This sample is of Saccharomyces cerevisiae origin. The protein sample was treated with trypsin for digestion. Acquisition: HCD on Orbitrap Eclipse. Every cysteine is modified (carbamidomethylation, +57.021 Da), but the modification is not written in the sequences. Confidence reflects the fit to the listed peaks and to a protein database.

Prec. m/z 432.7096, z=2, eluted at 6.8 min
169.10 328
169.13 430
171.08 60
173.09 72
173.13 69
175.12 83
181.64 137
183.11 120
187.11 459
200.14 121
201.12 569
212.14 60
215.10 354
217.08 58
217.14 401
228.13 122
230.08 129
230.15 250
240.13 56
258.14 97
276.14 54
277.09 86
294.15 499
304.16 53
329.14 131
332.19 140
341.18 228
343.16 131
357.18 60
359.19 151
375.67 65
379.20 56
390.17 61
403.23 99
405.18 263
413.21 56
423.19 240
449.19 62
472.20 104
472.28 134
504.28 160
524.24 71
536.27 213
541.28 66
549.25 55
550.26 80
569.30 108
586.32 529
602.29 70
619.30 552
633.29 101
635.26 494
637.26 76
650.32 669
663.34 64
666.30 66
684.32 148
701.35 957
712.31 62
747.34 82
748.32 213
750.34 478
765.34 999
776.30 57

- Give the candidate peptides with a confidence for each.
  1) VDNLEM[Oxidation]K: 0.99

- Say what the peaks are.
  {"a2": 187.11, "b2": 215.10, "y2-CH4SO": 230.15, "y2-H2O": 276.14, "y2": 294.15, "b3": 329.14, "int(DNL)": 343.16, "int(NLE)": 357.18, "y3-CH4SO": 359.19, "int(LEM[Oxidation])": 390.17, "y3-H2O": 405.18, "y3": 423.19, "int(DNLE)": 472.20, "y4-CH4SO": 472.28, "y4": 536.27, "y5-CH4SO": 586.32, "y5-NH3": 633.29, "y5": 650.32, "y6-CH4SO": 701.35, "y6-H2O": 747.34, "y6-NH3": 748.32, "y6": 765.34}
Probably mixed in: IMDTAGQK, charge 2, m/z 432.22; its peaks: y3 332.19, y4 403.23, y5 504.28, y6 619.30, y7 750.34